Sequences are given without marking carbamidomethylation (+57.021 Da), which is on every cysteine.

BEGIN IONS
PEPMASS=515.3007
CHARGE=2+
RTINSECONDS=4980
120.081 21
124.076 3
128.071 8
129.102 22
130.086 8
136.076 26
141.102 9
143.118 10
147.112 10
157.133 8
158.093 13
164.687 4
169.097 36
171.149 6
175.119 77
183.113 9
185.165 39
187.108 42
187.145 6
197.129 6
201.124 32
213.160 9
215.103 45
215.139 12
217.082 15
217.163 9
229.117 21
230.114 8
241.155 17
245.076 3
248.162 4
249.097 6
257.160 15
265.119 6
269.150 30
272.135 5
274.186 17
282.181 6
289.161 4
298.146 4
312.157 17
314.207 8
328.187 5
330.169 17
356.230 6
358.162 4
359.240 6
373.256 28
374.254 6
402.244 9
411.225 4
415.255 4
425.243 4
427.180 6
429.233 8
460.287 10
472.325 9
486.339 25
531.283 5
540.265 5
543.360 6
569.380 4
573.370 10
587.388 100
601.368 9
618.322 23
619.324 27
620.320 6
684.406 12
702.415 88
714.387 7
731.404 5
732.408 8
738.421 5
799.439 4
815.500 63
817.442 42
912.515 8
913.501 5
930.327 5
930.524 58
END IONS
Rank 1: VDLDTLVVR
Estimated confidence: almost certain
Alternative assignments: none
PTMs: none
Formula: C45H80N12O15
Precursor error: +0.2 ppm
Backbone bonds with an ion: 8 of 8
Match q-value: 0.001
Protein: Cytochrome b-c1 complex subunit 7 (KXV57_005537, A0A229WS15)
Location: 113-121
Species: Aspergillus fumigatus
Residues the ladder does not order: none
Peak identities:
y1-NH3	158.093
y1	175.119
a2	187.108
int. TL-CO	187.145
int. TL-H2O	197.129
int. DL-CO	201.124
b2	215.103
int. TL	215.139
int. DT	217.082
int. DL	229.117
y2-NH3	257.160
y2	274.186
int. LDT-H2O	312.157
int. TLV	314.207
b3	328.187
int. LDT	330.169
y3-NH3	356.230
y3	373.256
int. DTLV	429.233
y4	486.339
y5-H2O	569.380
y5	587.388
y6-H2O	684.406
y6	702.415
y7	815.500
y8-H2O	912.515
y8-NH3	913.501
y8	930.524
Likely co-fragmented peptide: VLDELTLAR (2+), giving b2 213.160, y3 359.240, y4 460.287, y5 573.370, y7 817.442

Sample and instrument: Organism of origin: Aspergillus fumigatus CEA10. Recorded for this sample: strain: CEA10; extract: SDS buffer extract. The proteins underwent trypsin digestion. Instrument for these spectra: Q Exactive HF.